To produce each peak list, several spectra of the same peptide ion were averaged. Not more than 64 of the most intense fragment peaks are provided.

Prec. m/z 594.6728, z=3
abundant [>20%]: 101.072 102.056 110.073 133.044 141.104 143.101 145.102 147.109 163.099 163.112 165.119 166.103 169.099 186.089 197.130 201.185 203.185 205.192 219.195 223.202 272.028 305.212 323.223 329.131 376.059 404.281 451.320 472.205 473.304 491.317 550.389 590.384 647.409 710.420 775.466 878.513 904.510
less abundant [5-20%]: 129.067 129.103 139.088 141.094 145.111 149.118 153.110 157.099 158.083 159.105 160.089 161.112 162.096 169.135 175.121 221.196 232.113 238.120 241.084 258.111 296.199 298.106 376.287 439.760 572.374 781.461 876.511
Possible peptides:
  [iTRAQ8plex]-VSVGQEPAC[Carbamidomethyl]VK[iTRAQ8plex] 99%
Mods: an iTRAQ 8-plex tag on the N-terminus, carbamidomethylation on C9 and an iTRAQ 8-plex tag on K11 | Monoisotopic mass: 1780.9967 Da | Intensity explained: 40% | Bonds covered: 10 of 10 | Protein: Formate dehydrogenase, nitrate-inducible, iron-sulfur subunit (fdnH, P0AAJ3) | Residues: 167-177 | Protein's organism: Escherichia coli | Order taken from the database: none
Fragment matches: 101.072 immonium Q, 102.056 immonium E, 133.044 immonium C(cam), 305.212 cleaved tag, 329.131 internal-PAC[Carbamidomethyl], 376.287 a1, 404.281 b1, 439.760 y5²⁺, 451.320 y1, 473.304 b2-H2O, 491.317 b2, 550.389 y2, 572.374 b3-H2O, 590.384 b3, 647.409 b4, 710.420 y3, 775.466 b5, 781.461 y4, 876.511 a6, 878.513 y5, 904.510 b6

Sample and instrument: Biological source: Escherichia coli. The spectra were recorded with HCD fragmentation.